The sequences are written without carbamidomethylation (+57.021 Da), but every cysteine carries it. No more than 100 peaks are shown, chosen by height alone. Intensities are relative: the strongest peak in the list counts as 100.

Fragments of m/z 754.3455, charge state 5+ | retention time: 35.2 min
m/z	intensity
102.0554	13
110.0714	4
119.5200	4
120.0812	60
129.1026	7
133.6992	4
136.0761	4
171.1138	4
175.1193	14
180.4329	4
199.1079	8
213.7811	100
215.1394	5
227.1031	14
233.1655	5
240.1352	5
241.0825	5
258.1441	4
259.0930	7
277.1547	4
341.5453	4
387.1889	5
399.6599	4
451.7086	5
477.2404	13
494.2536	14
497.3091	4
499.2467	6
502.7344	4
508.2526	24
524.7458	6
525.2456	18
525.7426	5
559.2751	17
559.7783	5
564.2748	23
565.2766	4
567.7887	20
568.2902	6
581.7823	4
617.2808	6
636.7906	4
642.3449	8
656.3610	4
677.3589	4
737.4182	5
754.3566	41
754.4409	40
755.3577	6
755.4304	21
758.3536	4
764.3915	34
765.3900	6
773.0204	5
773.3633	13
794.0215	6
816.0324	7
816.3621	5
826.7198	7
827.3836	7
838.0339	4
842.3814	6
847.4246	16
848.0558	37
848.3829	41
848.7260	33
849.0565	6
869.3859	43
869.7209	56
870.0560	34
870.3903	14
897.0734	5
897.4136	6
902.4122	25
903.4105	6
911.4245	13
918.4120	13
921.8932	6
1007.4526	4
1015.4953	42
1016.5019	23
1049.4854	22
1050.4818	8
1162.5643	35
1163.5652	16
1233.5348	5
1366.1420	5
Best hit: KEKEEEELFPESERPEM[+15.9949]LSEQEHM[+15.9949]SISGSSAR [0.90]
Modifications: oxidation on M17 and oxidation on M24
Molecular formula: C155H247N43O62S2
Mass error: -0.7 ppm
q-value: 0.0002
Taxon: Homo sapiens
Neutral mass: 3766.691 Da
Order not shown by the fragments: K1-E2, K3-E6, P10-E11, S12-E22, G28-A31
Ions assigned: [(120.0812, "F immonium"), (869.7209, "y23³⁺ isotope"), (869.3859, "y23³⁺"), (1015.4953, "b8"), (1162.5643, "b9"), (764.3915, "y8"), (870.0560, "y23³⁺ 2nd isotope"), (902.4122, "b7"), (508.2526, "b8²⁺"), (564.2748, "y6"), (1016.5019, "b8 isotope"), (1163.5652, "b9 isotope"), (847.4246, "y9-CH4SO"), (175.1193, "y1"), (227.1031, "PE internal"), (870.3903, "y23³⁺ 3rd isotope"), (773.3633, "b6"), (911.4245, "y9"), (918.4120, "y24³⁺"), (102.0554, "E immonium"), (477.2404, "y5"), (199.1079, "PE-CO internal"), (259.0930, "EE internal"), (499.2467, "b8-H2O²⁺"), (765.3900, "y8 isotope"), (794.0215, "y21³⁺"), (524.7458, "y10²⁺"), (903.4105, "b7 isotope"), (240.1352, "b2-H2O"), (387.1889, "b6²⁺"), (451.7086, "b7²⁺"), (241.0825, "EE-H2O internal"), (677.3589, "y7"), (581.7823, "b9²⁺"), (565.2766, "y6 isotope"), (110.0714, "H immonium"), (258.1441, "b2")]

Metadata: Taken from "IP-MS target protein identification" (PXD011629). The sample: material: SDS-PAGE gel band of immunoprecipitate; treatment: immunoprecipitation with monoclonal antibody; extract: antibody pull-down, in-gel digest. The digest was prepared with trypsin. Ion dissociation was performed by HCD.